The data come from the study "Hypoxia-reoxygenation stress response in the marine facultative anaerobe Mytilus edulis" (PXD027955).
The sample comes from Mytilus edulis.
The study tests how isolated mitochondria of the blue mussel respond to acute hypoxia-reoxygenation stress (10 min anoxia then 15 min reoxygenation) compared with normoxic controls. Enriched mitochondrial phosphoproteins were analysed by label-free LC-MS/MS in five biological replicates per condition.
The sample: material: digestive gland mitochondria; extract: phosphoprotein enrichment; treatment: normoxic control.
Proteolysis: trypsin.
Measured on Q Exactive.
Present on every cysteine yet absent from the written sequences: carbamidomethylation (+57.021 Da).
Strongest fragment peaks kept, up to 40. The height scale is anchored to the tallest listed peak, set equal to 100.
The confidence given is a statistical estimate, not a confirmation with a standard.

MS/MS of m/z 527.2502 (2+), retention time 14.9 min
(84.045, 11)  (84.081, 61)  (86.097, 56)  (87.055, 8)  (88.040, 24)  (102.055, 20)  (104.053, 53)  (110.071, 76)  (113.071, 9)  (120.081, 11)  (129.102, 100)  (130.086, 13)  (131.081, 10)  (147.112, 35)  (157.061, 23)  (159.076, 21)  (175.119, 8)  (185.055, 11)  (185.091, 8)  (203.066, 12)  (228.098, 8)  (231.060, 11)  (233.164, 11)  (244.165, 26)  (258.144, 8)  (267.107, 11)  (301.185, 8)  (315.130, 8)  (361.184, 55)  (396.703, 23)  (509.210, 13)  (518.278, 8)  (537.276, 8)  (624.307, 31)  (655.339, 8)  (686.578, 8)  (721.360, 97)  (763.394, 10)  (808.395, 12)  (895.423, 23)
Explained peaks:
  175.119 y1 +R
  537.276 y4 +AQY
  624.307 y5 +S
  721.360 y6 +P
  361.184 y6²⁺
  808.395 y7 +S
  895.423 y8 +S
  159.076 b2 +AS
  228.098 b3-H2O
  315.130 b4-H2O
  131.081 a2
  84.045 imm(Q-NH3)
Rank 1: ASSSPSAQYR
Conf.: 99%
Monoisotopic mass: 1052.4887 Da | Mass error: -2.7 ppm | Share of listed intensity explained: 30% | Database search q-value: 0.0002 | Observed mass: 1052.486 Da | Order taken from the database: A1-S2, A7-Y9